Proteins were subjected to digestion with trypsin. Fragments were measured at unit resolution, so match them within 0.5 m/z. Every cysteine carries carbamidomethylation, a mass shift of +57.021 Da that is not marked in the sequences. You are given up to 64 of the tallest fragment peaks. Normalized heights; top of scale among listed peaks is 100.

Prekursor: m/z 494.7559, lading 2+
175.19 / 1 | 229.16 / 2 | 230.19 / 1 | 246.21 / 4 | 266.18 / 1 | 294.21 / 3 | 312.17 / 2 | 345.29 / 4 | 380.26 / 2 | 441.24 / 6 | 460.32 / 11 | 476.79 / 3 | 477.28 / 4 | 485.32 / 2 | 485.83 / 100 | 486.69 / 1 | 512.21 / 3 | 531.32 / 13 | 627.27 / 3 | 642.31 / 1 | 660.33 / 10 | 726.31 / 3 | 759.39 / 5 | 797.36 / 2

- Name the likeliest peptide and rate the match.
  #1 QTVEADVAR, almost certain

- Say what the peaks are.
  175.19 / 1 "y1" | 229.16 / 2 "unknown" | 230.19 / 1 "unknown" | 246.21 / 4 "y2" | 266.18 / 1 "unknown" | 294.21 / 3 "unknown" | 312.17 / 2 "b3-NH3" | 345.29 / 4 "y3" | 380.26 / 2 "y7²⁺" | 441.24 / 6 "b4-NH3" | 460.32 / 11 "y4" | 476.79 / 3 "unknown" | 477.28 / 4 "unknown" | 485.32 / 2 "unknown" | 485.83 / 100 "p-H2O²⁺" | 486.69 / 1 "unknown" | 512.21 / 3 "b5-NH3" | 531.32 / 13 "y5" | 627.27 / 3 "b6-NH3" | 642.31 / 1 "unknown" | 660.33 / 10 "y6" | 726.31 / 3 "b7-NH3" | 759.39 / 5 "y7" | 797.36 / 2 "unknown"

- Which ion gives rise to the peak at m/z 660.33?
  At m/z 660.33: y6, corresponding to the last 6 residues (EADVAR), charge 1+.

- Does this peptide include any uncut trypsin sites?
  No.